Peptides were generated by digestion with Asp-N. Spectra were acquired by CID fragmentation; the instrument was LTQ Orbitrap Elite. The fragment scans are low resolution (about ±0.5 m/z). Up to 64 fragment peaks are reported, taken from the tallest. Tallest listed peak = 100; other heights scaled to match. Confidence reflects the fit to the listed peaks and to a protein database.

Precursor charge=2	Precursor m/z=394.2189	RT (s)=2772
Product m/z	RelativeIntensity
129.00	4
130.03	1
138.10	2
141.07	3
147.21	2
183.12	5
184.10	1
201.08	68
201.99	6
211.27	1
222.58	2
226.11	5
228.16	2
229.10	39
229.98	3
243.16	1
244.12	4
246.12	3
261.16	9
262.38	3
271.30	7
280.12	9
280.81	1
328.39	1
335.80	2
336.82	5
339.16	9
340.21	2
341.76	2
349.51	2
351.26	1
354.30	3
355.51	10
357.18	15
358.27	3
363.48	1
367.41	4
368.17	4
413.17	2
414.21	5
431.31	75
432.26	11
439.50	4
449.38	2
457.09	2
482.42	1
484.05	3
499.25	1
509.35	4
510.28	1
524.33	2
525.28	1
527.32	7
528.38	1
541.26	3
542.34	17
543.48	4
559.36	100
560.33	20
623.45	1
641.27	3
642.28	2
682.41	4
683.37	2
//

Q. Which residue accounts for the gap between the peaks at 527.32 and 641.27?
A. The residue matching the gap of 113.95 is asparagine (N), residue mass 114.04.

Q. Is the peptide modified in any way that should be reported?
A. No, nothing to report.

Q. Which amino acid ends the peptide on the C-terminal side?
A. K, that is, lysine.

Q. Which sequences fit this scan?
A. DLQGLNK
ID confidence: 0.99
Other candidates: none

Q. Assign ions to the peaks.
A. {"y1": 147.21, "a2": 201.08, "b2": 229.10, "y2-NH3": 244.12, "y2": 261.16, "y5++": 280.12, "y6++": 336.82, "b3-H2O": 339.16, "b3": 357.18, "b3 M+1": 358.27, "y4": 431.31, "y4 M+1": 432.26, "b5-H2O": 509.35, "b5": 527.32, "b5 M+1": 528.38, "y5-NH3": 542.34, "y5-NH3 M+1": 543.48, "y5": 559.36, "y5 M+1": 560.33, "b6": 641.27}